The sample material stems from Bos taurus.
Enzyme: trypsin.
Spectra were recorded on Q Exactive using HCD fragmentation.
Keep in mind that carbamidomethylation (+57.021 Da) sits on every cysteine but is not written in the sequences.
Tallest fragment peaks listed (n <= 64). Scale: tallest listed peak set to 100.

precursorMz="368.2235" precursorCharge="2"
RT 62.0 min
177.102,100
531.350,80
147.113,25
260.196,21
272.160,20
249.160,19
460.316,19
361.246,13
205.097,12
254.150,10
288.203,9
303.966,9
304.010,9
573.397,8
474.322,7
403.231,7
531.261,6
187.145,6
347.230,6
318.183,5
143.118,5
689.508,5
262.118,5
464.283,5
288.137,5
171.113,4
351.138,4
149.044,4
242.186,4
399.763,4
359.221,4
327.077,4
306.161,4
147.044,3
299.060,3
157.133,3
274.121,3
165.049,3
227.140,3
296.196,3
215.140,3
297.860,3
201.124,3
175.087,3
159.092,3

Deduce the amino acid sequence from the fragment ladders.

Converting the precursor at m/z 368.2235 (2+) to neutral mass gives 734.432 Da.

In the y series, reading runs from the C-terminus and begins at water plus a proton (19.018):
y1 147.113: +128.095 = K
y2 260.196: +113.083 = L/I
y3 361.246: +101.050 = T
y4 474.322: +113.076 = L/I
y5 531.350: +57.028 = G
Gap between the last y ion and the whole peptide (MH+): 204.09 = tentatively F + G, order unknown

b-ion ladder, read starting at the N-terminus, from a single proton (1.007):
b2 205.097: +204.090 = tentatively F + G, order unknown
b3 262.118: +57.021 = G

Sequence with mass gaps: [204.090 Da]GLTLK. L is written for L/I.

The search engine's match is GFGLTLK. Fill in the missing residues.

204.090 = GF (calculated 204.090)
The peptide's calculated mass is 734.433 Da.

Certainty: confident, 98%
Fragment ions: 143.118 is internal-GL-CO; 147.113 is y1; 171.113 is internal-GL; 177.102 is a2; 187.145 is internal-LT-CO; 205.097 is b2; 215.140 is internal-LT; 242.186 is y2-H2O; 254.150 is internal-GLT-H2O; 260.196 is y2; 262.118 is b3; 272.160 is internal-GLT; 318.183 is internal-FGL; 359.221 is precursor-H2O²⁺; 361.246 is y3; 474.322 is y4; 531.350 is y5